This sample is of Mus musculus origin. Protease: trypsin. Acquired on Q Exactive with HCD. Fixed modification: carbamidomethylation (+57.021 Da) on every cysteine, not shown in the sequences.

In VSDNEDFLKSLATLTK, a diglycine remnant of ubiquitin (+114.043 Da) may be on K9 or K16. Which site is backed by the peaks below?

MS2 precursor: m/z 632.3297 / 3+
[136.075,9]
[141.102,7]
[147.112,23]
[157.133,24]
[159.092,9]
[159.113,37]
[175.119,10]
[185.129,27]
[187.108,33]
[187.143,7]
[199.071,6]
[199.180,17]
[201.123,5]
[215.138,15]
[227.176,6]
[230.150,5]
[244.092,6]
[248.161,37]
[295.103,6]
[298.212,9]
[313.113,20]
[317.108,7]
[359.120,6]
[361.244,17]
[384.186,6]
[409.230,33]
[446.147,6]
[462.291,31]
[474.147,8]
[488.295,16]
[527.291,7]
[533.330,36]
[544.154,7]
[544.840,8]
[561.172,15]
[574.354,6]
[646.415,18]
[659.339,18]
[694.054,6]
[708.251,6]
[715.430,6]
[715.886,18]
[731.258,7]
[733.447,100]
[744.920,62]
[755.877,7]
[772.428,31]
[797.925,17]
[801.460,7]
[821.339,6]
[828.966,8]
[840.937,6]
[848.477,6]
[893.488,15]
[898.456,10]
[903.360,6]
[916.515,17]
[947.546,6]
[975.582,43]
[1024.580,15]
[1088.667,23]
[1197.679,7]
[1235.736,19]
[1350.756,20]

Modification at K9 explains y2 at 248.161, y5 at 533.330 and y7 at 733.447; modification at K16 does not. VSDNEDFLK[GG]SLATLTK, with K9 as the site.

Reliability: 99%
Annotated peaks: 147.112 is y1; 157.133 is internal LA-28; 159.113 is a2; 185.129 is internal LA; 187.108 is b2; 187.143 is internal TL-28; 201.123 is internal SL; 215.138 is internal TL; 230.150 is y2-18; 244.092 is internal NE; 248.161 is y2; 317.108 is internal SDN; 359.120 is internal DNE; 361.244 is y3; 462.291 is y4; 474.147 is internal DNED; 488.295 is y8^2; 533.330 is y5; 544.840 is y9^2; 646.415 is y6; 715.430 is y7-18; 733.447 is y7; 898.456 is y15^2; 975.582 is y8; 1088.667 is y9; 1235.736 is y10; 1350.756 is y11